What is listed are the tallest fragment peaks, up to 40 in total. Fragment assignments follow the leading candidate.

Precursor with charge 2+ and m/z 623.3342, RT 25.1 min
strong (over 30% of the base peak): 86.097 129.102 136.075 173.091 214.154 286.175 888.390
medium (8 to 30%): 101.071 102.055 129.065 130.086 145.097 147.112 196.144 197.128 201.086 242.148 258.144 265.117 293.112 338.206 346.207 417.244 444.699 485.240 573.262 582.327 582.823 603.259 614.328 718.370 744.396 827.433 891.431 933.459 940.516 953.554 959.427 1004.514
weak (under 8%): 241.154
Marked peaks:
147.112,y(1)
346.207,y(3)
417.244,y(4)
744.396,y(7)
891.431,y(8)
1004.514,y(9)
242.148,b(2)
129.102,y(1)-H2O
130.086,y(1)-NH3
258.144,y(2)-NH3
827.433,y(8)-CH4SO
940.516,y(9)-CH4SO
338.206,b(3)-NH3
485.240,b(4)-NH3
101.071,a(1)
214.154,a(2)
614.328,parent-H2O²⁺
86.097,L/I immonium
Rank 1: QILM[+15.9949]AQQAAQK
Conf.: 0.99
Elemental formula: C52H92N16O17S; Calculated mass: 1244.6547 Da; Precursor mass error: -0.7 ppm; Share of listed intensity explained: 49%
Looks chimeric with: TAIAPSTPDDEK (2+, m/z 622.80): b(2) 173.091, b(3) 286.175, y(5) 603.259, y(8) 888.390, y(9) 959.427

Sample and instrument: The sample under study is from Sparus aurata. Sample conditions: material: skin mucus; treatment: hypoxia. Protease used: trypsin. Spectra were acquired on Q Exactive.